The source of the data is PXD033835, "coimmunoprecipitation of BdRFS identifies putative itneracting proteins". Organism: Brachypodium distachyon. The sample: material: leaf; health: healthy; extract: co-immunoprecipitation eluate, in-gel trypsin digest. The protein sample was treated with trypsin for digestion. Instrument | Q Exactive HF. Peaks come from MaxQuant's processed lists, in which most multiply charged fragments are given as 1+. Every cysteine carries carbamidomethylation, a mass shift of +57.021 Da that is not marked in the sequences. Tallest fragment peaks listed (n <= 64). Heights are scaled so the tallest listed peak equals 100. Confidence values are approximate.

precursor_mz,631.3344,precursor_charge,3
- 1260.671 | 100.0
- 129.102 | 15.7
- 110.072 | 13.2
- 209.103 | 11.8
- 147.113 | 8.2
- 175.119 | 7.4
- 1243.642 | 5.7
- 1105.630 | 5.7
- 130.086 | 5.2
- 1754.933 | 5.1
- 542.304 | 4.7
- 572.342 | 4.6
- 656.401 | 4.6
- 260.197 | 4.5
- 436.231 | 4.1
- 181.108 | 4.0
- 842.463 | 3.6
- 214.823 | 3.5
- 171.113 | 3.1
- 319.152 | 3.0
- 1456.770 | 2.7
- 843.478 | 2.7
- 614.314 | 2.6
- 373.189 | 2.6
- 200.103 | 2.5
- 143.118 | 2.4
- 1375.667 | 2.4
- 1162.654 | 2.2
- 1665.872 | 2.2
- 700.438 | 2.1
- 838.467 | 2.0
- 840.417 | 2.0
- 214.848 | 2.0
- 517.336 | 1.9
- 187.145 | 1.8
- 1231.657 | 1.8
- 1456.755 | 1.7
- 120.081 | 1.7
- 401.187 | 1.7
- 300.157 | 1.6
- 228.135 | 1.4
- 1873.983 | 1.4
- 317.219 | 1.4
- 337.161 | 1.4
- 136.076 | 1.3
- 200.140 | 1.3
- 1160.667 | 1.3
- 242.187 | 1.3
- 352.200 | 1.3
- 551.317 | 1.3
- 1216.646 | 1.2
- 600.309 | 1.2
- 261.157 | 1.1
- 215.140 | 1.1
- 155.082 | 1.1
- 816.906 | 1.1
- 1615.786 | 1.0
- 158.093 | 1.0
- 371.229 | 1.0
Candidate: HAQVPEEARELDKELK [0.99]
PTMs: none
Elemental formula: C81H134N24O28
Precursor mass error: +0.8 ppm
Cleavages seen: 8 of 15
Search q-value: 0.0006
Species: Brachypodium distachyon
Residues whose order the peaks leave open: P5-E7, A8-D12, K13-E14
Marked peaks: imm. H (110.072), y1-H2O (129.102), y1-NH3 (130.086), y1 (147.113), a2 (181.108), b2 (209.103), y2-H2O (242.187), y2 (260.197), b3-H2O (319.152), b3 (337.161), y3-H2O (371.229), b4 (436.231), y4 (517.336), y9++ (551.317), b14++ (816.906), b12 (1375.667), y12 (1456.770), b14-NH3 (1615.786), y14-H2O (1665.872), y15 (1754.933)